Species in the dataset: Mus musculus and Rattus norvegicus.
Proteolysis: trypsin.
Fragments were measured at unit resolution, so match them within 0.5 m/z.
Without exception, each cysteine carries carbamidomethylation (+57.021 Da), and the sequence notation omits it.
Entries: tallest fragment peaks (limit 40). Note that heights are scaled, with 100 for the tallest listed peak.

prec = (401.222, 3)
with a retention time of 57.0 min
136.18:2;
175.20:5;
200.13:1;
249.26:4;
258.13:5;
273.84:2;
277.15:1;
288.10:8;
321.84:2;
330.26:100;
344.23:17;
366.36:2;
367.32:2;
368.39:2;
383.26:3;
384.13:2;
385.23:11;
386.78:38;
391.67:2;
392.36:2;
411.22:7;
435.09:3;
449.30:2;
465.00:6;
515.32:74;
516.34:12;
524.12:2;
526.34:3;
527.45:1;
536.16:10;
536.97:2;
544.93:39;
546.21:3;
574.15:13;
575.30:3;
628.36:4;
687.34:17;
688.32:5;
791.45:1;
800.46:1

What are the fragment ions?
{"y1": 175.20, "y4": 515.32, "y4 2+": 258.13, "y5": 628.36, "y6": 791.45, "y7 2+": 465.00, "y8 2+": 544.93, "b3": 411.22, "b4": 574.15, "b5": 687.34, "b5 2+": 344.23, "b6": 800.46, "y3-NH3": 385.23, "a3": 383.26, "y2 or b4 2+": 288.10, "imm Y": 136.18, "y4 M+1": 516.34, "b4 M+1": 575.30, "b5 M+1": 688.32}

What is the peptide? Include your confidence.
1. LCHYILNLR (confident)

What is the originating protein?
Voltage-dependent P/Q-type calcium channel subunit alpha-1A (Cacna1a, P97445, Mus musculus), residues 1187 to 1195 (other genes whose proteins hold it: 1).